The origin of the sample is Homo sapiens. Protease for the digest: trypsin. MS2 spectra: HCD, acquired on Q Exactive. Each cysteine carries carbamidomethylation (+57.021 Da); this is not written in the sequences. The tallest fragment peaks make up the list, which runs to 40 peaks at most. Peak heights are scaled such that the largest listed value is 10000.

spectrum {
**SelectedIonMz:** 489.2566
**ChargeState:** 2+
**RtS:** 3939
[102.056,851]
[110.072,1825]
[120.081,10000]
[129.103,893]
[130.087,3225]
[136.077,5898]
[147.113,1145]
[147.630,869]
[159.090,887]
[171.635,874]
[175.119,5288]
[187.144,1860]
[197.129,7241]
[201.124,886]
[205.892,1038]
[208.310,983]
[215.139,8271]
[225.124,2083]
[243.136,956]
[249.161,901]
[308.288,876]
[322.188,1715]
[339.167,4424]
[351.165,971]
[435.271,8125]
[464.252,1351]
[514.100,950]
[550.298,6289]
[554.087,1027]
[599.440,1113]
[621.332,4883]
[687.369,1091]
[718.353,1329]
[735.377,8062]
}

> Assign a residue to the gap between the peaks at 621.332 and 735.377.
The interval measures 114.045 and matches asparagine (N), residue mass 114.043.

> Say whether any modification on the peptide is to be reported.
None to report.

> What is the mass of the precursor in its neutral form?
976.499 Da, i.e. (m/z − 1.00728) × 2.

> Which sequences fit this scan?
ELNADLFR, 99%

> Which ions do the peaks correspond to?
102.06 → a1
120.08 → imm F
175.12 → y1
215.14 → a2
225.12 → b2-H2O
243.14 → b2
322.19 → y2
339.17 → b3-H2O
435.27 → y3
550.30 → y4
621.33 → y5
718.35 → y6-NH3
735.38 → y6

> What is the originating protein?
Heat shock-related 70 kDa protein 2 (HSPA2, P54652), residues 307 to 314 (shared; other genes: 1).

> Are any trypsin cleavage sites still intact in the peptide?
No.

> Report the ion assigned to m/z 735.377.
What appears at m/z 735.377 is y6, namely the last 6 residues (NADLFR), charge 1+.

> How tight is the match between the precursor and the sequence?
Calc. m/z 489.2562, error +0.9 ppm.